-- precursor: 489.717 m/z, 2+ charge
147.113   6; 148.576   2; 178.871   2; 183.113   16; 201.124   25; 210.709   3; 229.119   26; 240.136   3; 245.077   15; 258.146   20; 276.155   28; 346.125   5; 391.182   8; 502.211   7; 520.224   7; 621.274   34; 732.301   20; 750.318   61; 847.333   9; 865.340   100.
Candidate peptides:
* LDETEDEK (prob. 99%)
Theoretical neutral mass: 977.4189 Da
Bond coverage: 7 of 7
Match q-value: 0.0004
Ions assigned: y7 = 865.340; y6 = 750.318; y5 = 621.274; y2 = 276.155; b2 = 229.119; a2 = 201.124; y2-H2O = 258.146; y6-H2O = 732.301; int. DE = 245.077; y7-H2O = 847.333; y3 = 391.182; y4 = 520.224; y4-H2O = 502.211; y1 = 147.113; int. DET = 346.125

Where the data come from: The specimen is from Arabidopsis thaliana. The protease here was trypsin.